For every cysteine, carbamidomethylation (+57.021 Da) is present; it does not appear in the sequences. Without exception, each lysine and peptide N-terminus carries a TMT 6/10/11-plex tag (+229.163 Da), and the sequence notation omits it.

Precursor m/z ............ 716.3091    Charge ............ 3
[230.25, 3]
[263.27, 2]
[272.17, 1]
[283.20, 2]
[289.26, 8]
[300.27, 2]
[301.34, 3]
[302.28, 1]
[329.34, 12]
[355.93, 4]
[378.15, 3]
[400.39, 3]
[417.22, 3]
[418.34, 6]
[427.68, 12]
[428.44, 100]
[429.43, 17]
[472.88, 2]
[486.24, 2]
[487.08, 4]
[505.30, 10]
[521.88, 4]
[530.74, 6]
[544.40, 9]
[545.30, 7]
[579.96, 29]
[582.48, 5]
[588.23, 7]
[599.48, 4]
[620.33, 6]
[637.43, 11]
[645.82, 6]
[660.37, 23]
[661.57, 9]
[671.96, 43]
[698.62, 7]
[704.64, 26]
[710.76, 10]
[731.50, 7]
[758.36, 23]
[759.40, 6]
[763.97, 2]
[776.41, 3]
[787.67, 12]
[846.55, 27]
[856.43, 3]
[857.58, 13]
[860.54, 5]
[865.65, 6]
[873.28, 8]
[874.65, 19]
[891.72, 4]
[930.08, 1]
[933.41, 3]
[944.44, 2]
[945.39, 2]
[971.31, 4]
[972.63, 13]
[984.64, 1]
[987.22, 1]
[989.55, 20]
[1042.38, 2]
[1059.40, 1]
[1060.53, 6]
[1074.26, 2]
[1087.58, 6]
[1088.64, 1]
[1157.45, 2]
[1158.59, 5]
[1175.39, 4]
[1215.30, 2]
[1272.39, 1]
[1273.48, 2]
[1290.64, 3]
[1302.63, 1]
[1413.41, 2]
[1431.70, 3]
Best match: VVPGQFDDADSS(ph)DSENR
How sure: 55%
Close rivals: VVPGQFDDADS(ph)SDSENR, 40%
Protein: Serine/threonine-protein kinase RIO1 (RIOK1, Q9BRS2)
Measured neutral mass: 2145.905 Da
Fragment matches (best match):
289.26	y2
418.34	y3
505.30	y4
620.33	y5
989.55	y8
1060.53	y9
530.74	y9^2+
1175.39	y10
588.23	y10^2+
1290.64	y11
645.82	y11^2+
860.54	y15^2+
329.34	b1
428.44	b2
582.48	b4
857.58	b6
972.63	b7
1087.58	b8
544.40	b8^2+
637.43	b10^2+
865.65	b14^2+
776.41	y7-H3PO4
521.88	y9-H2O^2+
1273.48	y11-NH3
671.96	b11-H2O^2+
301.34	a1
579.96	b9^2+ or y10-NH3^2+
429.43	b2 isotope
1088.64	b8 isotope

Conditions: The sample was sourced from Homo sapiens. Sample details: strain: ALL-5 primary acute lymphoblastic leukemia cells; material: cells (G1 phase, elutriated); health: acute lymphoblastic leukemia; medium: Iscove's Modified Dulbecco's Medium with supplements; extract: phosphopeptide enriched (TiO2 and Fe-NTA). Protease: trypsin. Source instrument: Orbitrap Fusion Lumos. Expect fragment mass errors of up to 0.5 m/z.